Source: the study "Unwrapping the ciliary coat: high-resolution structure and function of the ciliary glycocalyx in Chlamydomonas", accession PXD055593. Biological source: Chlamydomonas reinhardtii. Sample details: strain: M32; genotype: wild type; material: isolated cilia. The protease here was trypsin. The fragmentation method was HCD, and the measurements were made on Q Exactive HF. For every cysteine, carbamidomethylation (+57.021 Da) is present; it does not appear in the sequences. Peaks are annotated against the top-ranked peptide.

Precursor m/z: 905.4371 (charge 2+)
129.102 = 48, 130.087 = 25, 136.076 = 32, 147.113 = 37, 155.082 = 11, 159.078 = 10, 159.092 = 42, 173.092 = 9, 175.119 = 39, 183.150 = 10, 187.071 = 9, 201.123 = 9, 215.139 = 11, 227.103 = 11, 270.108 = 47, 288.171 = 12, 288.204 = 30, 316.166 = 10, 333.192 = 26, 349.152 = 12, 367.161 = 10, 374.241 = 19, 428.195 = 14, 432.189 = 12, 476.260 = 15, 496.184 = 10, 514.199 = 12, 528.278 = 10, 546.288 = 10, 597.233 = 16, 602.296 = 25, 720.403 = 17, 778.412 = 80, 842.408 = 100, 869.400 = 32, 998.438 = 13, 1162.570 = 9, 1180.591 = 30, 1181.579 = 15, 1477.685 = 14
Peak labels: y1-H2O 129.102; y1-NH3 130.087; y1 147.113; imm W 159.092; a2 215.139; int(PGD) 270.108; y2-NH3 316.166; y2 333.192; b4 528.278; y5 602.296; b7 869.400; b8 998.438; b13 1477.685
ID: ELERPEDEPLPGDWK, high
Modifications: none | Explained intensity: 38% | Bonds covered: 6 of 14 | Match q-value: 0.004 | Neutral mass: 1808.860 Da | Cleavage: one end was not made by the enzyme | Stretches of unproven order: E1-R4, P5-D7, P9-L10, P11-D13